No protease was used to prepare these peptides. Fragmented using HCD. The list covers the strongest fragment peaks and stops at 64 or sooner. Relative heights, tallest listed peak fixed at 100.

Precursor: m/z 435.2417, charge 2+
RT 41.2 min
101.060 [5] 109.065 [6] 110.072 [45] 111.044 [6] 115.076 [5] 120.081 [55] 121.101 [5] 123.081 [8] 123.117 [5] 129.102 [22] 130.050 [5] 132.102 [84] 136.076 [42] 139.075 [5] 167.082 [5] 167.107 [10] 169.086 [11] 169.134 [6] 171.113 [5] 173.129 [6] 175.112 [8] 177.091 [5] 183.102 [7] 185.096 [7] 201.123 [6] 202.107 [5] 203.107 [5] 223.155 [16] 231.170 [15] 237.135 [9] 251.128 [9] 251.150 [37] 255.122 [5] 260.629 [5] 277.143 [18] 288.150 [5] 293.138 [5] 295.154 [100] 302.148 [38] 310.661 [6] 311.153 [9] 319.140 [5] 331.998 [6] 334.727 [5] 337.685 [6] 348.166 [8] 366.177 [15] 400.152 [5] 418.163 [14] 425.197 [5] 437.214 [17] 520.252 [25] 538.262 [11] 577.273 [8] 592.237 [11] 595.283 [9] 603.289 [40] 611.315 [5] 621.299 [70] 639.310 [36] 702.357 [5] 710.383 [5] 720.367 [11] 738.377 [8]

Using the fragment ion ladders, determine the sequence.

The neutral mass of the precursor (m/z 435.2417, 2+) is 868.469 Da.

Reading the b ions from the N-terminus, with a proton (1.007) as the start:
b2 251.150: +250.143 = a gap that fits H + L/I (order open)
b3 366.177: +115.027 = D
b4 437.214: +71.037 = A
b5 538.262: +101.048 = T
b6 639.310: +101.048 = T
b7 738.377: +99.067 = V
End of the b ladder to MH+ - H2O: 113.09 = L/I

These steps get as far as <250.143>DATTVL, leaving the gaps open. L is written for L/I.

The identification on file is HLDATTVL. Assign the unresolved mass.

HL accounts for the 250.143 gap (calc. 250.143).
Total: 868.465 Da calculated, 868.469 Da from the precursor.

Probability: 99%
Interpreted peaks:
mz,ion
110.072,H immonium
132.102,y1+
173.129,internal-TV-CO
201.123,internal-TV
223.155,a2+
231.170,y2+
251.150,b2+
260.629,b5-H2O++
311.153,b6-H2O++
348.166,b3-H2O+
366.177,b3+
437.214,b4+
520.252,b5-H2O+
538.262,b5+
611.315,a6+
621.299,b6-H2O+
639.310,b6+
710.383,a7+
720.367,b7-H2O+
738.377,b7+